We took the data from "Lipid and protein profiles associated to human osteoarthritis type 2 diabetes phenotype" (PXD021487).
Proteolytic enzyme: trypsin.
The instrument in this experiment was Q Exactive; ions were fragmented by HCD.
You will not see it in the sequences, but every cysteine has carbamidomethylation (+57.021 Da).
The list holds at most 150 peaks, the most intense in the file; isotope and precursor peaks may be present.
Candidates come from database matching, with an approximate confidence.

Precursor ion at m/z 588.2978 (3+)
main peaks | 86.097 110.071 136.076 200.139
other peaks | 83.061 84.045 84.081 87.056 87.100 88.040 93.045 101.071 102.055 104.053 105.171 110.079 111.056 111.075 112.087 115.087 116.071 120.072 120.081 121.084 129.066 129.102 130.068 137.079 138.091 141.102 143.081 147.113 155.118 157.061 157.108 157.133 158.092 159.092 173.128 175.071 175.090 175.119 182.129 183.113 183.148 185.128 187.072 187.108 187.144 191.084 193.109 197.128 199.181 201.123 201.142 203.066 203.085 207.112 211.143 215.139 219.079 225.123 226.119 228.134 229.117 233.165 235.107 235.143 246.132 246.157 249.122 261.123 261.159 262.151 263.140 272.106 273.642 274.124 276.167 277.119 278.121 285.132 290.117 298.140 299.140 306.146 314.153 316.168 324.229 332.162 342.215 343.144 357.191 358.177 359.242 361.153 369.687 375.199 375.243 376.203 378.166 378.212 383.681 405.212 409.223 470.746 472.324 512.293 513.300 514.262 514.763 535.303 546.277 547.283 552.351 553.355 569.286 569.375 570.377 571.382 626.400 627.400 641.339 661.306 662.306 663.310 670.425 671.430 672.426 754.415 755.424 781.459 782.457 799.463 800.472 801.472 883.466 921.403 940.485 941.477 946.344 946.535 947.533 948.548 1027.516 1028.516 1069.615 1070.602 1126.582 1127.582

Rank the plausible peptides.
{"ISMAAYVSGELEHVTR": "99%"}

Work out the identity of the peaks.
mz,ion
84.045,imm E-H2O
86.097,imm L/I
87.100,imm L/I M+1
102.055,imm E
104.053,imm M
110.071,imm H
111.075,imm H M+1
112.087,imm R-NH3
115.087,int AA-CO
136.076,imm Y
137.079,imm Y M+1
143.081,int AA
157.108,y1-H2O
158.092,y1-NH3
173.128,a2
175.090,int MA-CO
175.119,y1
183.113,b2-H2O
187.072,int GE
187.108,int VS
191.084,int SM-CO
201.123,b2
203.085,int MA
207.112,int AY-CO
219.079,int SM
235.107,int AY
235.143,int YV-CO
263.140,int YV
272.106,int SMA-H2O
274.124,int MAA
276.167,y2
290.117,int SMA
306.146,int AAY
314.153,b3-H2O
332.162,b3
361.153,int SMAA
405.212,int AAYV
470.746,y8²⁺
512.293,y4
513.300,y4 M+1
514.262,y9²⁺
514.763,y9²⁺ M+1
641.339,y5
754.415,y6
755.424,y6 M+1
883.466,y7
940.485,y8
1027.516,y9
1028.516,y9 M+1
1126.582,y10
1127.582,y10 M+1
Further peaks fit a co-eluting peptide: NLFETPILAR/2 at m/z 587.33, with b2 228.134, y2 246.157, y3 359.242, y4 472.324, y5 569.375, y6 670.425, y7 799.463, y8 946.535